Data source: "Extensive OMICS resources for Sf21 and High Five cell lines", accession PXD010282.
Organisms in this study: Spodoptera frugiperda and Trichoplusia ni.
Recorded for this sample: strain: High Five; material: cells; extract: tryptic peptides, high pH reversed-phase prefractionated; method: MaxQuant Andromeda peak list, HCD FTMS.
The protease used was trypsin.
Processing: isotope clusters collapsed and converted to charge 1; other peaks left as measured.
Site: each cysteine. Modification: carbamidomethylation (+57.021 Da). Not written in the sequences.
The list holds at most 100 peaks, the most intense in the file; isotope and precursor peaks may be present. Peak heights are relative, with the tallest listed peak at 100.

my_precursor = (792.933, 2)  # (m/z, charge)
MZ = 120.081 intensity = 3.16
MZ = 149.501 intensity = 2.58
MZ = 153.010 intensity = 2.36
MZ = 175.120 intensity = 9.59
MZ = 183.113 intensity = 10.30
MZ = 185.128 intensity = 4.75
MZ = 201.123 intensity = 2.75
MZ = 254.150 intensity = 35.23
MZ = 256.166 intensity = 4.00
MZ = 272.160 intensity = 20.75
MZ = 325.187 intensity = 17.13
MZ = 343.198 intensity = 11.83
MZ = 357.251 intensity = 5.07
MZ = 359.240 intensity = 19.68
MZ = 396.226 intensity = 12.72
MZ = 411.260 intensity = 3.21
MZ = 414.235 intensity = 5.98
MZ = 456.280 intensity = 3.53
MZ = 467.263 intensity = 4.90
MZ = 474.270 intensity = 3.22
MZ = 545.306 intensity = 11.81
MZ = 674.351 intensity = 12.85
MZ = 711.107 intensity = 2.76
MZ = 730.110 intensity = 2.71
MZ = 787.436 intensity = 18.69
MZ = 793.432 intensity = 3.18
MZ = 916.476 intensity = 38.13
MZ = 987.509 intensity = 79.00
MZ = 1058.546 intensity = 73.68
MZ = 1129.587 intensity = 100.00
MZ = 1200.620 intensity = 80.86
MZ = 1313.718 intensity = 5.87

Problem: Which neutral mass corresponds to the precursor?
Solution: First m/z − 1.00728, then × 2: 1583.851 Da.

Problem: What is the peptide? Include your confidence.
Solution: LSALAAAAELEADALR
P(correct): 99%
Other contenders: none

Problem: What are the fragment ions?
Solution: y1 175.120 | b2-18 183.113 | int(AL) 185.128 | b2 201.123 | b3-18 254.150 | int(ALA) 256.166 | b3 272.160 | int(SALA) 343.198 | y3 359.240 | b5 456.280 | y4 474.270 | y5 545.306 | y6 674.351 | y7 787.436 | y8 916.476 | y9 987.509 | y10 1058.546 | y11 1129.587 | y12 1200.620 | y13 1313.718

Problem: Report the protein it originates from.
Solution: Cytadherence high molecular weight protein 2 isoform X1 (LOC118279160, A0A9R0DVZ9, Spodoptera frugiperda), residues 1216 to 1231; number of other genes with the same peptide: 2.